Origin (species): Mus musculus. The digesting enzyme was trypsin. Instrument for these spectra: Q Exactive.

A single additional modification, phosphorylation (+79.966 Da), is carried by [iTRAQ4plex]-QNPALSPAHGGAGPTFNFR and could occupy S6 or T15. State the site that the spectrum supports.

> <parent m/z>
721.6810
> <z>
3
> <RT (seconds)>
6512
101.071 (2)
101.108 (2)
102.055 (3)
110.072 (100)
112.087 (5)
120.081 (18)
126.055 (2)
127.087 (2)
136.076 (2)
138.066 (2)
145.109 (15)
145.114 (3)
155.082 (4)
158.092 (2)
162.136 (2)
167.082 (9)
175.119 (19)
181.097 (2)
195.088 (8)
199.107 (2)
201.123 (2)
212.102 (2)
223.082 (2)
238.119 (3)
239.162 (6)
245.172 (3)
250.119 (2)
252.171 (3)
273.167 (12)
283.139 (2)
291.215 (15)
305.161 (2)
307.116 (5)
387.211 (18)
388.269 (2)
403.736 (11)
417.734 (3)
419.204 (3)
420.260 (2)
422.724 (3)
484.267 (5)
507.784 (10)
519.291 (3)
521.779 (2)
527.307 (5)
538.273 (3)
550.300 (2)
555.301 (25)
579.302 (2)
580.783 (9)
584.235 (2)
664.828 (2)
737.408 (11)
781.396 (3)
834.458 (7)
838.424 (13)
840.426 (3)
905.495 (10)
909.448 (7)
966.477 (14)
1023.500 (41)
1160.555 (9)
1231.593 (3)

Putting the modification on S6 matches y7 at 838.424, y9 at 966.477 and y10 at 1023.500; putting it on T15 does not. The peptide is [iTRAQ4plex]-QNPALS[Phospho]PAHGGAGPTFNFR; the site is S6.

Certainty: confident, 99%
Peak labels: 175.12: y1, 781.40: y6, 838.42: y7, 909.45: y8, 966.48: y9, 1023.50: y10, 1160.56: y11, 580.78: y11(2+), 1231.59: y12, 664.83: y13(2+), 273.17: b1, 387.21: b2, 484.27: b3, 555.30: b4, 158.09: y1-NH3, 305.16: y2-NH3, 419.20: y3-NH3, 538.27: b4-NH3, 737.41: b6-H3PO4, 834.46: b7-H3PO4, 905.50: b8-H3PO4, 521.78: b9-H3PO4(2+), 245.17: a1, 527.31: a4, 127.09: internal GP-CO, 155.08: internal GP, 181.10: internal PT-H2O, 195.09: internal HG, 199.11: internal PT, 212.10: internal NP, 283.14: internal NPA, 101.07: imm. Q, 110.07: imm. H, 112.09: imm. R-NH3, 120.08: imm. F, 145.11: tag ion